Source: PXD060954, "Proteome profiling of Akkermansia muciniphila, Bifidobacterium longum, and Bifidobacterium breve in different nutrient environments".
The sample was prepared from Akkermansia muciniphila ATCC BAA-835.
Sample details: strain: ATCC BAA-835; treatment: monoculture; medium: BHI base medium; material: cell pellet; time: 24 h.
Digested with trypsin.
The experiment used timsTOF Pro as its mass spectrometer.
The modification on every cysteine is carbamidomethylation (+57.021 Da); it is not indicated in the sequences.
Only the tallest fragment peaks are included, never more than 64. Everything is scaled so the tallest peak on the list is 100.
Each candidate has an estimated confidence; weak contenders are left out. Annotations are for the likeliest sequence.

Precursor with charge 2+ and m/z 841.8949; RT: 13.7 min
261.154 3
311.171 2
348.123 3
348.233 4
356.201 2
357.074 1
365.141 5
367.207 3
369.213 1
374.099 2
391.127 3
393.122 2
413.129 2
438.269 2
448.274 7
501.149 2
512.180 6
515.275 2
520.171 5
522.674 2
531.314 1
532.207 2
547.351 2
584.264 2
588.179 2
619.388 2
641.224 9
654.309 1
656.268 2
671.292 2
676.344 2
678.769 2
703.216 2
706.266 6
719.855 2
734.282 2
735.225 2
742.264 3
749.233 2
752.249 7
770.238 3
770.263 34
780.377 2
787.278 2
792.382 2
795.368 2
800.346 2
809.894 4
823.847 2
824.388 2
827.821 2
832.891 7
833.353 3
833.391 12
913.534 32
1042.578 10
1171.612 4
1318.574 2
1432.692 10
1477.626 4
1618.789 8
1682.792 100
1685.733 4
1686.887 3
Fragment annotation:
b3-NH3+	348.123
b3+	365.141
int(PTAV)	369.213
int(NM(ox)E)	391.127
y4+	448.274
b4+	512.180
int(NM(ox)EE)	520.171
y5+	547.351
b5+	641.224
b6-CH4SO+	706.266
a6+	742.264
b6-H2O+	752.249
b6+	770.263
precursor-CH4SO++	809.894
precursor-H2O++	832.891
precursor-NH3++	833.391
y9+	913.534
y10+	1042.578
y11+	1171.612
b12-H2O+	1318.574
y13+	1432.692
precursor+	1682.792
Candidate: SYNM(ox)EEPPTAVTLSK
ID confidence: 99%
Modified residues: oxidation on M4
Calculated mass: 1681.7869 Da
Matched intensity: 74%
Measured neutral mass: 1681.775 Da
Residues whose order the peaks leave open: S1-Y2, P7-A10, T12-K15